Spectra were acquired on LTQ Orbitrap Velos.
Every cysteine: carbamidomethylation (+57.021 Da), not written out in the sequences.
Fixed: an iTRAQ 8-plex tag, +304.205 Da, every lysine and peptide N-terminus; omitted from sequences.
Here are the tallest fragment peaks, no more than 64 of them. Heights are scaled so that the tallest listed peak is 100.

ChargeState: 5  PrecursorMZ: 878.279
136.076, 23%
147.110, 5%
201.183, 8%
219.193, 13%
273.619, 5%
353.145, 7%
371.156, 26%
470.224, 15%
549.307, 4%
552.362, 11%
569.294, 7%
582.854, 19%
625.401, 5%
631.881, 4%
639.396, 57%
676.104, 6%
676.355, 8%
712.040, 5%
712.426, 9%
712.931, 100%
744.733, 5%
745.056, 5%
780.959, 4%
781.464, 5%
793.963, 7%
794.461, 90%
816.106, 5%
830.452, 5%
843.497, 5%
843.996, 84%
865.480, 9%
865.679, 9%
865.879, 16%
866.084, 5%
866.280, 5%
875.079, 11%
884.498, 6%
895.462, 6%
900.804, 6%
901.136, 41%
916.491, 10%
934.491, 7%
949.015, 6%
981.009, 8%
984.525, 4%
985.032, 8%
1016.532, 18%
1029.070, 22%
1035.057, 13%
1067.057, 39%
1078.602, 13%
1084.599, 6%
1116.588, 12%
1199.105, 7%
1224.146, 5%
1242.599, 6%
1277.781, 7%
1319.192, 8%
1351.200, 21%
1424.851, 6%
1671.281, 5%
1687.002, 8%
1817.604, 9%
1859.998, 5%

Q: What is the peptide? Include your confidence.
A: EGPRPLPLLFYVPGTDVVTAEGEHM(ox)VKYDTK
Confidence: 99%

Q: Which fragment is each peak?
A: 712.931 b10^2; 794.461 b11^2; 843.996 b12^2; 639.396 b9^2; 901.136 y19^3; 1067.057 y13^2; 371.156 int. PGTD; 136.076 imm(Y); 1029.070 b16^2; 1351.200 y19^2; 582.854 b8^2; 1016.532 y12^2; 865.879 parent-CH4SO^5 iso2; 470.224 int. PGTDV; 1078.602 b17^2; 1035.057 y13-CH4SO^2; 1116.588 y14^2; 552.362 y2; 916.491 y10^2; 865.480 parent-CH4SO^5; 865.679 parent-CH4SO^5 iso1; 1319.192 y19-CH4SO^2; 985.032 y12-CH4SO^2 iso1; 981.009 y11^2; 1277.781 b9; 569.294 int. PGTDVV; 949.015 y11-CH4SO^2; 1424.851 b10; 1084.599 y14-CH4SO^2; 884.498 y10-CH4SO^2; 745.056 y14^3 iso1; 866.084 parent-CH4SO^5 iso3; 830.452 y4; 744.733 y14^3; 631.881 y5^2; 984.525 y12-CH4SO^2; 549.307 y8^3